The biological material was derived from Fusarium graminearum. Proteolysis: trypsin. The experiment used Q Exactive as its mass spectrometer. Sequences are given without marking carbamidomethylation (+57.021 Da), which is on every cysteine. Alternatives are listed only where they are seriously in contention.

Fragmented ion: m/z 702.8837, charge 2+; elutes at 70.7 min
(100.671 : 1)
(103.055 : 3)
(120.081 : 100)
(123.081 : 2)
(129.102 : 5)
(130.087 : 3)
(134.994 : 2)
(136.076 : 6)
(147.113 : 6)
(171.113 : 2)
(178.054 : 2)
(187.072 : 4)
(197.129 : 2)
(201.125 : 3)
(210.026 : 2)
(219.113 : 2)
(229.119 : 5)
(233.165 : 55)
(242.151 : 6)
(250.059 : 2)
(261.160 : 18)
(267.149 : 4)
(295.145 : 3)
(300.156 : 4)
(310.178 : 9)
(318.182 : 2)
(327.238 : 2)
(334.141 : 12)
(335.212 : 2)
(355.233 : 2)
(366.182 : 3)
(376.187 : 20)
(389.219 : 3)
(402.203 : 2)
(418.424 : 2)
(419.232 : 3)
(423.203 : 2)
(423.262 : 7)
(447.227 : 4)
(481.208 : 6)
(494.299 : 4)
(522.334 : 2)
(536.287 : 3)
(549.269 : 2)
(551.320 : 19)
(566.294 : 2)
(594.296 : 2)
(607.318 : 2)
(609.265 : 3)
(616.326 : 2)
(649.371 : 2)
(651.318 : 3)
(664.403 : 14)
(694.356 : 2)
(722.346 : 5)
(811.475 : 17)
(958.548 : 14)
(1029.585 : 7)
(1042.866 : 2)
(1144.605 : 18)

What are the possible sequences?
FLDAFFIGALYK (confidence 99%)

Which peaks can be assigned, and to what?
120.08 is imm(F), 233.17 is a2, 376.19 is b3, 551.32 is y5, 261.16 is b2, 1144.61 is y10, 811.48 is y7, 958.55 is y8, 664.40 is y6, 334.14 is int(DAF), 310.18 is y2, 1029.59 is y9, 423.26 is y3, 147.11 is y1, 481.21 is int(DAFF), 136.08 is imm(Y), 242.15 is int(IGA), 229.12 is int(LD), 129.10 is y1-H2O, 494.30 is y4, 300.16 is int(LDA), 267.15 is int(FF-CO), 187.07 is int(DA), 447.23 is b4, 389.22 is int(FIGA), 295.15 is int(FF), 366.18 is int(AFF), 130.09 is y1-NH3, 201.13 is int(LD-CO), 419.23 is a4, 219.11 is int(AF), 594.30 is b5, 318.18 is int(FIG), 355.23 is int(IGAL), 171.11 is int(IG)

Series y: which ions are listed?
y1, y2, y3, y4, y5, y6, y7, y8, y9 and y10.

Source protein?
E3 ubiquitin-protein ligase (FUG_LOCUS35017, A0A2H3G0P2, Gibberella zeae), residues 561 to 572.

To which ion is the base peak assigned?
The signal at m/z 120.081 corresponds to imm(F), namely the immonium ion of phenylalanine.

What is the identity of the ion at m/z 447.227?
Assignment for m/z 447.227: b4, i.e. the first 4 residues (FLDA), charge 1+.